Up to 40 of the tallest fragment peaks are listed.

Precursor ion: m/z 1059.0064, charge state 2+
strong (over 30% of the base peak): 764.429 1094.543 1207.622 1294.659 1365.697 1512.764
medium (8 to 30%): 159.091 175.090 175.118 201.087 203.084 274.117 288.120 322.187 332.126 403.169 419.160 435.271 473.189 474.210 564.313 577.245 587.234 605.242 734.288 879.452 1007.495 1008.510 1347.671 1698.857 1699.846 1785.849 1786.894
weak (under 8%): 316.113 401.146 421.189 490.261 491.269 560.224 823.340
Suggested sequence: MAESWFASLSQDSLELFR, 99%
Formula: C95H141N23O30S; Share of listed intensity explained: 88%; Bond coverage: 14 of 17; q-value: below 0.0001; Precursor neutral mass: 2115.998 Da; Residues whose order the peaks leave open: M1-A2, S10-Q11, S13-L14
Peak annotations: 175.118 y1 | 322.187 y2 | 435.271 y3 | 564.313 y4 | 764.429 y6 | 879.452 y7 | 1094.543 y9 | 1207.622 y10 | 1294.659 y11 | 1365.697 y12 | 1512.764 y13 | 1698.857 y14 | 1785.849 y15 | 203.084 b2 | 332.126 b3 | 419.160 b4 | 605.242 b5 | 823.340 b7 | 1347.671 y12-H2O | 401.146 b4-H2O | 587.234 b5-H2O | 734.288 b6-H2O | 175.090 a2 | 577.245 a5 | 201.087 internal AE | 274.117 internal SW | 288.120 internal AES | 421.189 internal SWF | 159.091 immonium W | 1699.846 y14 isotope

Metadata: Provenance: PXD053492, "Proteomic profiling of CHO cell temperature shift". This one is from Cricetulus griseus. Recorded for this sample: strain: CHO-K1 (monoclonal antibody producing); material: cells; medium: SFM-II; treatment: 37 °C (no shift). Proteins were digested with trypsin. Run on Orbitrap Eclipse, fragmented with HCD.